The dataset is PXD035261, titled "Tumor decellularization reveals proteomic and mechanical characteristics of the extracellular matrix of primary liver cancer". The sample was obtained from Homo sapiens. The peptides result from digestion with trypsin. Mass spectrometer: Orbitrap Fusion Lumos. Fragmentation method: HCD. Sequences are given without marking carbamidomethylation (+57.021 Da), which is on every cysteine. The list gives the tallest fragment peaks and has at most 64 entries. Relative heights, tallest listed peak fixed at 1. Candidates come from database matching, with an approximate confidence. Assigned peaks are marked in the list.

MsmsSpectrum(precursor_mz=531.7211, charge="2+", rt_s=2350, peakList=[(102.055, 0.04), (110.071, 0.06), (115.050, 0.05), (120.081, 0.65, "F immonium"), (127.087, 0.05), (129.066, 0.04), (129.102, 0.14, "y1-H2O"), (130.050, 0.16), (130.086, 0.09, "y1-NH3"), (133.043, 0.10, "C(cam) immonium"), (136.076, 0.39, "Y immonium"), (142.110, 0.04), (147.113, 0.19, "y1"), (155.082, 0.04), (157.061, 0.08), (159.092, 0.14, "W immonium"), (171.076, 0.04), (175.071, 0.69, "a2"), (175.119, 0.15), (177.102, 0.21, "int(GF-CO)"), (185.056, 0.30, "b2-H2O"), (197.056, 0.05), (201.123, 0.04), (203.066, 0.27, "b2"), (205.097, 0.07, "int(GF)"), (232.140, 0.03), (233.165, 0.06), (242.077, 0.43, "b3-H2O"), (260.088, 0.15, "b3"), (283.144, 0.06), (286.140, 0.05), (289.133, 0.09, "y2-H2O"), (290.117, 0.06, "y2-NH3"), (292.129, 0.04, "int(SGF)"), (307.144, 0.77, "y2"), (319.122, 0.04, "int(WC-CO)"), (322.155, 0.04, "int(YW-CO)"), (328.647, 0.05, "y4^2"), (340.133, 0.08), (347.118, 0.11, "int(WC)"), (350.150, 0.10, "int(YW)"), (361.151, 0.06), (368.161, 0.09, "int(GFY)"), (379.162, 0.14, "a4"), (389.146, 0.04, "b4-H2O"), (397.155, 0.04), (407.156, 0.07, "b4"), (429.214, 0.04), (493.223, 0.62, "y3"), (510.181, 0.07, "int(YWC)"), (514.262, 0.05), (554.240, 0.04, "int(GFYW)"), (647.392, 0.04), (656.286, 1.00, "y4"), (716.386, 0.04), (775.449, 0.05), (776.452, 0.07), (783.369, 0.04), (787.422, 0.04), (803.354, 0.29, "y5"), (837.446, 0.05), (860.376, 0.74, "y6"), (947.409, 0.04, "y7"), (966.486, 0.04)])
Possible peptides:
* DSGFYWCK - 99%
Modified residues: only the fixed ones; Theoretical neutral mass: 1061.4277 Da; Precursor mass error: -0.0 ppm; Bond coverage: 7 of 7; Taxon: Homo sapiens; Precursor neutral mass: 1061.428 Da